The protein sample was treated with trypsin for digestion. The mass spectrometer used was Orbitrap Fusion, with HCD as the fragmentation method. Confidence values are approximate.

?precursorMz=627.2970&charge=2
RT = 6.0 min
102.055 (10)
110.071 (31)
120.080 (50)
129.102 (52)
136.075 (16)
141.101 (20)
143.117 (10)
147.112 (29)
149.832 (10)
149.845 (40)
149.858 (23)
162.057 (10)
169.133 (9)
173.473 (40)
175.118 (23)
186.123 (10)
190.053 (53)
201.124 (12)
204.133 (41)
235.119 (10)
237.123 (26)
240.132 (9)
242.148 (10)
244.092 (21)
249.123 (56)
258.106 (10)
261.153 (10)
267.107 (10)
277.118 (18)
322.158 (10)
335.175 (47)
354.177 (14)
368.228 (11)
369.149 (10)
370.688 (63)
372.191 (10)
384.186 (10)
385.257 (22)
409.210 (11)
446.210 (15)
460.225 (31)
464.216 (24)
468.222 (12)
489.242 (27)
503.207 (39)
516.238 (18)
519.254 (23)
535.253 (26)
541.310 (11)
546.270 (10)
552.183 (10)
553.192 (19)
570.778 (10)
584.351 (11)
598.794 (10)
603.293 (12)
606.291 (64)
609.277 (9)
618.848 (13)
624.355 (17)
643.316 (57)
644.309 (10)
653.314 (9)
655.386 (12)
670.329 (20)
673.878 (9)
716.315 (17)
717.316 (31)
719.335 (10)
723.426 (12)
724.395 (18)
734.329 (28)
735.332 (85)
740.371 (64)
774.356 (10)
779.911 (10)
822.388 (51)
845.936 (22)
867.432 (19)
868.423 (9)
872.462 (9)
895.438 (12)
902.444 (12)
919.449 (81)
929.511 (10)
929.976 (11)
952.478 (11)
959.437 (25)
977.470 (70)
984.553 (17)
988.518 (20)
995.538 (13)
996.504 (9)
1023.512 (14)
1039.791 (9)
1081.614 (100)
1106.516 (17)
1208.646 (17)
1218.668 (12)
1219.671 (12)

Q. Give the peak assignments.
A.
E immonium: 102.055
F immonium: 120.080
y1-H2O: 129.102
y1: 147.112
y2-H2O: 186.123
y2: 204.133
a2: 249.123
b2: 277.118
y3: 335.175
y4-H2O: 446.210
y4: 464.216
y8++: 489.242
b3: 519.254
y5: 535.253
y6: 606.291
y7-H2O: 717.316
b5: 719.335
y7: 735.332
y8: 977.470
y9: 1106.516

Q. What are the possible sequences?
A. FEK[GG]EAAEMGK
Conf.: 99%
Could also be: none found